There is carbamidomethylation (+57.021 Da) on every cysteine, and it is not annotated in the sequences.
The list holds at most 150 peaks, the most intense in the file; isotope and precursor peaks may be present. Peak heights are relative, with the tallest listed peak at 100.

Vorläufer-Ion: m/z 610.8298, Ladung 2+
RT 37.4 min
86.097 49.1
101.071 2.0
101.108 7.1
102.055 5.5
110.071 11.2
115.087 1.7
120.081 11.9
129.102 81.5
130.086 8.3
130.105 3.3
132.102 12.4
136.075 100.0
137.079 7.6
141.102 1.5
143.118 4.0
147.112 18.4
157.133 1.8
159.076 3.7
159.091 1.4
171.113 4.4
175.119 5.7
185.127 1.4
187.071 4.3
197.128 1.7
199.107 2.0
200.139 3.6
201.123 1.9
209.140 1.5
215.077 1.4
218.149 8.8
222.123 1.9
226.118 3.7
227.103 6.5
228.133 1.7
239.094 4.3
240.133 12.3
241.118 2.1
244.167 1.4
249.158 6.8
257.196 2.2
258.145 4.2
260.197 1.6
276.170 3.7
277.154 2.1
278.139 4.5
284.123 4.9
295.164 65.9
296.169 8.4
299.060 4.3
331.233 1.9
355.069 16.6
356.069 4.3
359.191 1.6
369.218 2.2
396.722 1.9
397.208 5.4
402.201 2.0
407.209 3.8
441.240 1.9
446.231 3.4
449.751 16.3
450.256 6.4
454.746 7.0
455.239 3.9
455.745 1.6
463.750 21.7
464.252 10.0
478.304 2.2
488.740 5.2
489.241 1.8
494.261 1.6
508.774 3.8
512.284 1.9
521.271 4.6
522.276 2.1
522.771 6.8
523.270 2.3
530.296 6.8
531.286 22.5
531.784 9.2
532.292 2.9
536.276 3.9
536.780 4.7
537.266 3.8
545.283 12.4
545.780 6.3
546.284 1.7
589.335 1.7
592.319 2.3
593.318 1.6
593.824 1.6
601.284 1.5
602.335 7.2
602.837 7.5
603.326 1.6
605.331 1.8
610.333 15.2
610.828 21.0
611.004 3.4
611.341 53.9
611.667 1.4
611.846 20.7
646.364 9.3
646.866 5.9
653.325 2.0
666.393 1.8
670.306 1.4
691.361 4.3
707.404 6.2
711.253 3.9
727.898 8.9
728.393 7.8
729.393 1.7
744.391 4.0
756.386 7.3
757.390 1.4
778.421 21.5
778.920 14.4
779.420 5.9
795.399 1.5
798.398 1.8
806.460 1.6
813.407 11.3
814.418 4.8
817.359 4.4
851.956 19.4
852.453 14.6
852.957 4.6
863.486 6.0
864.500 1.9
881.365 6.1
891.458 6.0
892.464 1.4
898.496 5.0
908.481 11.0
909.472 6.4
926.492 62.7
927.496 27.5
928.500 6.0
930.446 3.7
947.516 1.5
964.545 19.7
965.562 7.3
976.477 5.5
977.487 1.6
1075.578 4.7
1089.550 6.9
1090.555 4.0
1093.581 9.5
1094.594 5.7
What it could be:
  KKEGSPEGLYL	99%
Modifications: none
Chemical formula: C55H89N13O18
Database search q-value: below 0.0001
Source protein: AAA+ ATPase domain-containing protein (A0A7M7LJG5)
Position in protein: 430-440
Organism: Nasonia vitripennis
Neutral mass: 1219.645 Da
Assignments:
imm L/I	86.097
a1	101.108
imm E	102.055
y1	132.102
imm Y	136.075
imm Y 13C	137.079
int. GL-CO	143.118
int. EG-CO	159.076
int. GL	171.113
int. EG	187.071
int. PE-CO	199.107
int. PE	227.103
b2	257.196
y2-H2O	277.154
int. PEG	284.123
y2	295.164
y2 13C	296.169
int. PEGL	397.208
b8++	407.209
b9-H2O++	454.746
b9-NH3++	455.239
b9-NH3++ 13C	455.745
b9++	463.750
b9++ 13C	464.252
b5-H2O	512.284
b5	530.296
b10-H2O++	536.276
b10-H2O++ 13C	536.780
b10++	545.283
b10++ 13C	545.780
b10++ 13C2	546.284
parent++	610.828
y6	691.361
a7	728.393
a7 13C	729.393
b7	756.386
b7 13C	757.390
b8-H2O	795.399
b8	813.407
b8 13C	814.418
a9	898.496
b9-H2O	908.481
b9-NH3	909.472
b9	926.492
b9 13C	927.496
b9 13C2	928.500
b10	1089.550
b10 13C	1090.555
Looks chimeric with: KETGVTQFLAK/2 at m/z 611.35, with y1 147.112, y2 218.149, b2 258.145, y3 331.233, b3 359.191, y4 478.304, y6 707.404, b7 744.391, b8 891.458, y9 964.545, b10 1075.578, y10 1093.581

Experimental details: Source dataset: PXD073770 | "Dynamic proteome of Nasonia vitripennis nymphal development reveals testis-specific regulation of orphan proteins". Sample from Nasonia vitripennis. Cleaved with trypsin. These spectra were measured on Q Exactive HF.